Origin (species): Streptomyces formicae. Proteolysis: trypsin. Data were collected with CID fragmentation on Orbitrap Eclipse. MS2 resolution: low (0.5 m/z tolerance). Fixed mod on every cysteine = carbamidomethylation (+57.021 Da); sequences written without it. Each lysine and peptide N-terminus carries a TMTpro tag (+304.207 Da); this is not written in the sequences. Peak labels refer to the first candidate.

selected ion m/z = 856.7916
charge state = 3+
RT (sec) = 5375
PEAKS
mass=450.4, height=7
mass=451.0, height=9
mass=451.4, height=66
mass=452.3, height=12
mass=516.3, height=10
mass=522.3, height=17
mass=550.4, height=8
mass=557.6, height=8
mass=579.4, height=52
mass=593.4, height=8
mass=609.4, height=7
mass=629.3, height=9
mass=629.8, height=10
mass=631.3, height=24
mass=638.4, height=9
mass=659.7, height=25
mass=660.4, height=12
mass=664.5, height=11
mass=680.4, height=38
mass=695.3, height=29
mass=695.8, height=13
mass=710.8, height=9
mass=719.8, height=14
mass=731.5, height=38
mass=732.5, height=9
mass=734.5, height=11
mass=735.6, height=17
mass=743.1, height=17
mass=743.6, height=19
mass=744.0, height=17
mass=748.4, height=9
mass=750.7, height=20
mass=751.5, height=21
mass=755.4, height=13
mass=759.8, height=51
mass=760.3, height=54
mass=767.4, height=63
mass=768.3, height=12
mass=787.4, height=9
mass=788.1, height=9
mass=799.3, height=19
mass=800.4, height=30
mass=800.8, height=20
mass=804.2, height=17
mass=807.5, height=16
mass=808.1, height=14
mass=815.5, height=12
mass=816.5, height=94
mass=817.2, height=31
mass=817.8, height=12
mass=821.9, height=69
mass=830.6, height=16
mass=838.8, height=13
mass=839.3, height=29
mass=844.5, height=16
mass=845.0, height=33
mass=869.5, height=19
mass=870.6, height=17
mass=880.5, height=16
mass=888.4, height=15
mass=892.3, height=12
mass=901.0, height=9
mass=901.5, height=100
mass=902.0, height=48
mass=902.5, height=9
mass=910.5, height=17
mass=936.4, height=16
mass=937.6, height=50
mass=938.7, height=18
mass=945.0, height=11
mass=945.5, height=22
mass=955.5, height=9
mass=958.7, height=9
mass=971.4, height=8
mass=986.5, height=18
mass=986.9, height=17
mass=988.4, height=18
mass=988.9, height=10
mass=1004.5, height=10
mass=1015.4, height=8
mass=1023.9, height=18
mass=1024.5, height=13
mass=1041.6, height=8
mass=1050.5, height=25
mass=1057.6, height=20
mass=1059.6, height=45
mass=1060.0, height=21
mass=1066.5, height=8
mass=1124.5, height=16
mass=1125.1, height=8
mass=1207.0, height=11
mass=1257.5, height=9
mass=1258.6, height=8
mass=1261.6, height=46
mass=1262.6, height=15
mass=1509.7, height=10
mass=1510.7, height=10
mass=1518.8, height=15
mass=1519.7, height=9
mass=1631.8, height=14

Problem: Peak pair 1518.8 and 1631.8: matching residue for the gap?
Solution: Between the peaks lies a gap of 113.0, matching leucine or isoleucine (L/I), for which the residue mass is 113.1.

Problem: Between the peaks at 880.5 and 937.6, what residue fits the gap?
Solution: Gap of 57.1 observed, consistent with residue mass 57.0 for glycine (G).

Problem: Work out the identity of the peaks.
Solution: 451.4 [y1+ +K], 579.4 [y2+ +Q], 680.4 [y3+ +T], 767.4 [y4+ +S], 880.5 [y5+ +I], 937.6 [y6+ +G], 910.5 [b6+], 1057.6 [b7+ +F], 1261.6 [b9+ +GF], 631.3 [b9++], 695.3 [b11++ +GA], 1518.8 [b12+ +E], 760.3 [b12++], 1631.8 [b13+ +I], 816.5 [b13++], 845.0 [b14++ +G], 901.5 [b15++ +I], 945.5 [b16++ +S], 768.3 [y4+ M+1], 938.7 [y6+ M+1], 1262.6 [b9+ M+1], 1519.7 [b12+ M+1]

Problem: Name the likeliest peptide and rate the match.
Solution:
1) FTDGGQFGFGAEIGISTQK | 0.99

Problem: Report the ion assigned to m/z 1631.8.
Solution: m/z 1631.8 is labelled b13+, which refers to the first 13 residues (FTDGGQFGFGAEI), charge 1+.

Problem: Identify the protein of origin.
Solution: Gamma-glutamyl phosphate reductase (proA, A0A291Q8B3), residues 386 to 404.